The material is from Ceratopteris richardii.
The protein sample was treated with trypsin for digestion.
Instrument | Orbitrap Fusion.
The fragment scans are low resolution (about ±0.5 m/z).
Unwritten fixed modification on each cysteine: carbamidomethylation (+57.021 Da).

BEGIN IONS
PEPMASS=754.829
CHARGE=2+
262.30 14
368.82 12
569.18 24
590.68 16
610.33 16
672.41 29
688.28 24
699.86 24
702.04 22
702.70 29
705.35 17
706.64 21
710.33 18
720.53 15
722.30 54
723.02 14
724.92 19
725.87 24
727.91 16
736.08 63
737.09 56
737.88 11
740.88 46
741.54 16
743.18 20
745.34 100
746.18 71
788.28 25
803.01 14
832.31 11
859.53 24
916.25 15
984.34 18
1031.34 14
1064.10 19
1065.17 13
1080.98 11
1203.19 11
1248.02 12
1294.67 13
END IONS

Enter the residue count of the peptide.
Number of residues: 13.

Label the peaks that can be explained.
y6 688.28
y8 +EV 916.25
y9 +D 1031.34
b6 722.30
b9 +VNE 1064.10
y12-H2O²⁺ 672.41
precursor-H2O²⁺ 745.34
b9 isotope 1065.17

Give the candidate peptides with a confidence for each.
M(ox)SNEDEVNEALNK
How sure: confident

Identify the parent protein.
RRM domain-containing protein (KP509_38G067800, A0A8T2Q5J2), residues 257 to 269.

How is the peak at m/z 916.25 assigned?
The ion y8 accounts for m/z 916.25: the last 8 residues (EVNEALNK), charge 1+.

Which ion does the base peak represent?
The signal at m/z 745.34 is annotated precursor-H2O²⁺: the whole peptide after loss of water.